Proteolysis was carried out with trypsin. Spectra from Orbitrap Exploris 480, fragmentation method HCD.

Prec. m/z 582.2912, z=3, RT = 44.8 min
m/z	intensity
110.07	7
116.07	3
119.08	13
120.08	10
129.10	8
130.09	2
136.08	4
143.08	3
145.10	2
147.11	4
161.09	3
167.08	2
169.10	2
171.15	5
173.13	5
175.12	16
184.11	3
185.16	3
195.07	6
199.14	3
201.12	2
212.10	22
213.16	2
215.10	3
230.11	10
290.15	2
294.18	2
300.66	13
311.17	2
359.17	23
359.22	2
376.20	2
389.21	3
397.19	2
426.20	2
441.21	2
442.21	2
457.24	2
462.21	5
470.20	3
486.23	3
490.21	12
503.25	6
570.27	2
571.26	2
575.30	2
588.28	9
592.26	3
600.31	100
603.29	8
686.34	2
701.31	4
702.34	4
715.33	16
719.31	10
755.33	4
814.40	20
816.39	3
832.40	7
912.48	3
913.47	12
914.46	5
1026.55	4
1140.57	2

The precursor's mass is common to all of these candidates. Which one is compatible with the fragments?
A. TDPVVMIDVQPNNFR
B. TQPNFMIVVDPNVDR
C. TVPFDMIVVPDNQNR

B.

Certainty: confident
Peak labels:
* 175.12 = y1
* 290.15 = y2
* 389.21 = y3
* 503.25 = y4
* 600.31 = y5
* 300.66 = y5²⁺
* 715.33 = y6
* 814.40 = y7
* 913.47 = y8
* 457.24 = y8²⁺
* 1026.55 = y9
* 230.11 = b2
* 441.21 = b4
* 588.28 = b5
* 719.31 = b6
* 832.40 = b7
* 486.23 = y4-NH3
* 1140.57 = y10-NH3
* 212.10 = b2-H2O
* 570.27 = b5-H2O
* 701.31 = b6-H2O
* 171.15 = VV-CO internal
* 185.16 = IV-CO internal
* 199.14 = VV internal
* 213.16 = IV internal
* 215.10 = VD internal
* 311.17 = PNV internal
* 359.17 = PNF internal
* 426.20 = VDPN internal
* 490.21 = PNFM internal
* 603.29 = PNFMI internal
* 120.08 = imm. F